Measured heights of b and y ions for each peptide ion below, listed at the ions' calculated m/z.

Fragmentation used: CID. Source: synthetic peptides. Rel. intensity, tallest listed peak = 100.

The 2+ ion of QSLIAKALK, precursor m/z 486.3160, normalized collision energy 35
```
- 147.11 <22%> y1
- 216.10 <18%> b2
- 230.17 <1%> y4^2
- 260.20 <9%> y2
- 321.20 <2%> b6^2
- 322.23 <5%> y6^2
- 329.18 <33%> b3
- 331.23 <27%> y3
- 378.77 <12%> y7^2
- 413.26 <20%> b8^2
- 422.29 <18%> y8^2
- 442.27 <25%> b4
- 459.33 <41%> y4
- 513.30 <9%> b5
- 530.37 <100%> y5
- 641.40 <4%> b6
- 643.45 <73%> y6
- 712.44 <9%> b7
- 756.53 <74%> y7
- 825.52 <65%> b8
- 843.57 <43%> y8
```

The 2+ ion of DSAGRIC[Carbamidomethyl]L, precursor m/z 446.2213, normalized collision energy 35
```
- 132.10 <7%> y1
- 203.07 <28%> b2
- 244.12 <4%> b5^2
- 274.10 <20%> b3
- 281.16 <1%> y4^2
- 292.13 <53%> y2
- 300.66 <1%> b6^2
- 309.67 <1%> y5^2
- 331.12 <4%> b4
- 345.19 <75%> y6^2
- 380.67 <84%> b7^2
- 388.71 <14%> y7^2
- 405.22 <23%> y3
- 487.23 <28%> b5
- 561.32 <9%> y4
- 600.31 <55%> b6
- 618.34 <100%> y5
- 689.38 <95%> y6
- 760.34 <49%> b7
- 776.41 <1%> y7
```

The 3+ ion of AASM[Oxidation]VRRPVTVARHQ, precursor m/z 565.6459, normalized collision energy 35
```
- 230.11 <2%> b3
- 256.14 <2%> y4^2
- 284.14 <17%> y2
- 305.67 <3%> y5^2
- 356.20 <5%> y6^2
- 377.15 <3%> b4
- 394.71 <40%> b7^2
- 440.24 <12%> y3
- 443.24 <6%> b8^2
- 454.26 <16%> y8^2
- 476.22 <12%> b5
- 492.77 <18%> b9^2
- 511.27 <93%> y4
- 543.30 <17%> b10^2
- 592.83 <5%> b11^2
- 610.34 <18%> y5
- 610.36 <18%> y10^2
- 628.35 <10%> b12^2
- 632.32 <6%> b6
- 659.89 <4%> y11^2
- 706.40 <100%> b13^2
- 711.39 <34%> y6
- 733.41 <5%> y12^2
- 774.93 <46%> b14^2
- 776.93 <5%> y13^2
- 788.42 <5%> b7
- 810.46 <2%> y7
- 812.45 <1%> y14^2
- 885.47 <1%> b8
- 907.51 <47%> y8
- 984.54 <13%> b9
- 1063.61 <1%> y9
- 1255.69 <1%> b12
```

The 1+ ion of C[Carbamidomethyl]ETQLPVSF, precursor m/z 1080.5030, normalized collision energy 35
```
- 391.13 <4%> b3
- 449.24 <34%> y4
- 519.19 <8%> b4
- 562.32 <15%> y5
- 632.27 <100%> b5
- 690.38 <3%> y6
- 729.32 <2%> b6
- 791.43 <6%> y7
- 828.39 <35%> b7
- 915.42 <44%> b8
```

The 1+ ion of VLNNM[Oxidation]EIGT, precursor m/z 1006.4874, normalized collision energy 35
```
- 327.20 <1%> b3
- 419.21 <1%> y4
- 441.25 <2%> b4
- 566.25 <6%> y5
- 588.28 <11%> b5
- 680.29 <7%> y6
- 717.32 <38%> b6
- 794.33 <23%> y7
- 830.41 <100%> b7
- 887.43 <41%> b8
- 907.42 <5%> y8
```

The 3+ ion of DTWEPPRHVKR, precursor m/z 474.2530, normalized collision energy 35
```
- 152.11 <1%> y2^2
- 175.12 <2%> y1
- 201.64 <1%> y3^2
- 217.08 <6%> b2
- 270.17 <1%> y4^2
- 303.21 <1%> y2
- 348.22 <1%> y5^2
- 396.75 <6%> y6^2
- 402.28 <21%> y3
- 441.71 <1%> b7^2
- 445.28 <70%> y7^2
- 509.80 <35%> y8^2
- 510.24 <35%> b8^2
- 532.20 <3%> b4
- 539.34 <1%> y4
- 559.77 <1%> b9^2
- 602.84 <100%> y9^2
- 623.82 <1%> b10^2
- 629.26 <1%> b5
- 653.36 <1%> y10^2
- 726.31 <1%> b6
- 792.50 <1%> y6
- 882.41 <1%> b7
- 889.55 <1%> y7
- 1019.47 <1%> b8
- 1118.54 <1%> b9
```

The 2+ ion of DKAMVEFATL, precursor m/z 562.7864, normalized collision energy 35
```
- 233.15 <17%> y2
- 244.13 <4%> b2
- 273.14 <1%> b5^2
- 304.19 <7%> y3
- 315.17 <2%> b3
- 411.20 <1%> b7^2
- 446.21 <29%> b4
- 451.26 <22%> y4
- 497.24 <45%> b9^2
- 505.27 <6%> y9^2
- 545.28 <100%> b5
- 580.30 <43%> y5
- 674.32 <38%> b6
- 679.37 <25%> y6
- 810.41 <3%> y7
- 821.39 <23%> b7
- 881.44 <10%> y8
- 892.42 <37%> b8
- 993.47 <30%> b9
- 1009.54 <1%> y9
```

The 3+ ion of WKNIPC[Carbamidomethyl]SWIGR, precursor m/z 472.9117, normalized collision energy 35
```
- 158.09 <2%> b2^2
- 173.12 <1%> y3^2
- 175.12 <4%> y1
- 215.12 <1%> b3^2
- 232.14 <16%> y2
- 266.16 <5%> y4^2
- 271.66 <1%> b4^2
- 309.67 <7%> y5^2
- 315.18 <3%> b2
- 320.18 <8%> b5^2
- 345.22 <37%> y3
- 389.69 <8%> y6^2
- 400.20 <21%> b6^2
- 429.22 <13%> b3
- 438.21 <100%> y7^2
- 443.72 <19%> b7^2
- 494.76 <2%> y8^2
- 531.30 <30%> y4
- 536.76 <12%> b8^2
- 542.31 <28%> b4
- 551.78 <1%> y9^2
- 593.30 <8%> b9^2
- 615.82 <17%> y10^2
- 618.34 <48%> y5
- 621.81 <14%> b10^2
- 639.36 <1%> b5
- 778.37 <7%> y6
- 799.39 <5%> b6
- 875.42 <3%> y7
- 886.42 <3%> b7
- 1072.50 <1%> b8
- 1102.55 <1%> y9
```

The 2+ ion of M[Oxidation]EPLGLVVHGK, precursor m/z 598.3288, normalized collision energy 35
```
- 204.13 <4%> y2
- 270.17 <1%> y5^2
- 277.09 <15%> b2
- 341.19 <9%> y3
- 355.22 <1%> y7^2
- 374.14 <2%> b3
- 411.76 <1%> y8^2
- 440.26 <10%> y4
- 460.29 <34%> y9^2
- 487.22 <7%> b4
- 496.77 <1%> b9^2
- 524.81 <2%> y10^2
- 525.28 <2%> b10^2
- 539.33 <15%> y5
- 544.24 <9%> b5
- 652.41 <5%> y6
- 657.33 <9%> b6
- 709.44 <19%> y7
- 756.40 <7%> b7
- 822.52 <4%> y8
- 855.46 <9%> b8
- 919.57 <100%> y9
- 992.52 <9%> b9
- 1048.61 <1%> y10
- 1049.54 <2%> b10
```

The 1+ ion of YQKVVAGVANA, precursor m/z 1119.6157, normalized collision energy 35
```
- 374.20 <1%> y4
- 420.22 <2%> b3
- 431.22 <2%> y5
- 502.26 <5%> y6
- 519.29 <12%> b4
- 601.33 <11%> y7
- 618.36 <25%> b5
- 689.40 <30%> b6
- 700.40 <3%> y8
- 746.42 <16%> b7
- 828.49 <22%> y9
- 845.49 <100%> b8
- 916.53 <68%> b9
- 956.55 <2%> y10
- 1030.57 <59%> b10
```

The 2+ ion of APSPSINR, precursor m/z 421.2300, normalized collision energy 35
```
- 169.10 <23%> b2
- 175.12 <1%> y1
- 245.14 <1%> y4^2
- 256.13 <30%> b3
- 289.16 <5%> y2
- 293.67 <16%> y5^2
- 337.19 <69%> y6^2
- 353.18 <1%> b4
- 385.71 <100%> y7^2
- 402.25 <5%> y3
- 440.21 <1%> b5
- 489.28 <13%> y4
- 553.30 <1%> b6
- 586.33 <96%> y5
- 667.34 <1%> b7
- 673.36 <77%> y6
- 770.42 <2%> y7
```

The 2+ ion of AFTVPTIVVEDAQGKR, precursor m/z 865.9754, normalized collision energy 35
```
- 303.21 <3%> y2
- 320.16 <6%> b3
- 360.24 <1%> y3
- 419.23 <4%> b4
- 488.29 <3%> y4
- 501.27 <1%> y9^2
- 516.28 <1%> b5
- 557.81 <5%> y10^2
- 559.33 <18%> y5
- 608.34 <1%> y11^2
- 617.33 <1%> b6
- 656.86 <60%> y12^2
- 674.36 <9%> y6
- 706.40 <12%> y13^2
- 730.41 <3%> b7
- 756.92 <11%> y14^2
- 778.92 <1%> b15^2
- 803.40 <15%> y7
- 829.48 <4%> b8
- 830.46 <4%> y15^2
- 902.47 <20%> y8
- 928.55 <1%> b9
- 1001.54 <33%> y9
- 1057.59 <2%> b10
- 1114.62 <5%> y10
- 1172.62 <4%> b11
- 1215.67 <5%> y11
- 1243.66 <1%> b12
- 1312.72 <100%> y12
- 1371.72 <1%> b13
- 1411.79 <2%> y13
- 1428.74 <1%> b14
- 1512.84 <1%> y14
- 1556.83 <1%> b15
```

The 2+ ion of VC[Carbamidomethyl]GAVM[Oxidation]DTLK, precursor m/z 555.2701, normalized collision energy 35
```
- 260.11 <23%> b2
- 260.20 <23%> y2
- 312.16 <1%> y5^2
- 317.13 <5%> b3
- 361.24 <3%> y3
- 388.16 <8%> b4
- 397.21 <1%> y7^2
- 425.72 <1%> y8^2
- 476.27 <3%> y4
- 487.23 <5%> b5
- 505.74 <50%> y9^2
- 623.31 <12%> y5
- 634.27 <1%> b6
- 722.38 <19%> y6
- 749.30 <2%> b7
- 793.41 <6%> y7
- 850.34 <100%> b8
- 850.43 <100%> y8
- 963.43 <2%> b9
- 1010.46 <3%> y9
```